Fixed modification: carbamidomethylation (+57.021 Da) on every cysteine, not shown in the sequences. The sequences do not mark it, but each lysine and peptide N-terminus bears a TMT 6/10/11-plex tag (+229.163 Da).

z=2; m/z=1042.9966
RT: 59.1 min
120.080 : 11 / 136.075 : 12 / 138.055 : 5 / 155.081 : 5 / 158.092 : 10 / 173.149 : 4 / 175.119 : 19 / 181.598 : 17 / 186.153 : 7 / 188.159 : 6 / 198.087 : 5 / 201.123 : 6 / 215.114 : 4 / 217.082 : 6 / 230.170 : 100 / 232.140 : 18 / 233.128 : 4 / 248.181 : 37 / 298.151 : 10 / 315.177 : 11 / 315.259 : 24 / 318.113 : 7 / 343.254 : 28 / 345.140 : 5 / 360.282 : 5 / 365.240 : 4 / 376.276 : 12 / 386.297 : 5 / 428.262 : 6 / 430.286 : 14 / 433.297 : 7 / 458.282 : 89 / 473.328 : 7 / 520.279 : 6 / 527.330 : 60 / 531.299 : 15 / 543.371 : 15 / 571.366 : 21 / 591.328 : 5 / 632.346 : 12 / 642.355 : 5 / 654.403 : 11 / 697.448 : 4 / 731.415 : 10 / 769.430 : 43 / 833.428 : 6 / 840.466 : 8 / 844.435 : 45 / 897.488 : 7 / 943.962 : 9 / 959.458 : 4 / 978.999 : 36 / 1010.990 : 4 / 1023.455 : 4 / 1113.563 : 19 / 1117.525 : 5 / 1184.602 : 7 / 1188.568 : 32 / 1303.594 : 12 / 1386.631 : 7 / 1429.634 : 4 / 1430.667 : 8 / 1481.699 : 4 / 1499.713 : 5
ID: LDLM(ox)DAGTDAMDVLM(ox)GR 85%; LDLM(ox)DAGTDAM(ox)DVLMGR 10%
Mods: oxidation on M4 and oxidation on M15; Formula: C82[13C]4H146N21[15N]O31S3; Precursor mass error: -0.2 ppm; Backbone bonds with an ion: 8 of 16; Protein: Dynamin-1-like protein (Dnm1l, O35303); Protein's organism: Rattus norvegicus; Measured neutral mass: 2083.979 Da; Order taken from the database: M4-D5, A6-T8, D9-D12, V13-M15
Peak identities for the first candidate:
y1-NH3 158.092
y1 175.119
y2-NH3 215.114
whole tag 230.170
y2 232.140
y3-CH4SO 315.177
a1 315.259
internal DAM 318.113
b1 343.254
internal DAGT 345.140
y4-CH4SO 428.262
a2 430.286
b2 458.282
y5-CH4SO 527.330
a3 543.371
b3 571.366
y5 591.328
y6-CH4SO 642.355
b4-CH4SO 654.403
b5-CH4SO 769.430
b5 833.428
b6-CH4SO 840.466
y8-CH4SO 844.435
b7-CH4SO 897.488
y9-CH4SO 959.458
y9 1023.455
b9-CH4SO 1113.563
y11-CH4SO 1117.525
b10-CH4SO 1184.602
y12-CH4SO 1188.568
y13-CH4SO 1303.594
b12-CH4SO 1430.667

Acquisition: The origin of the sample is Rattus norvegicus. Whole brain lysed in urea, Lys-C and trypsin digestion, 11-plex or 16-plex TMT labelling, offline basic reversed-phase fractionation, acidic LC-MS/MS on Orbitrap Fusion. The sample: material: whole brain. The digest was prepared with trypsin. Fragmentation was carried out by HCD, with Orbitrap Fusion as the instrument.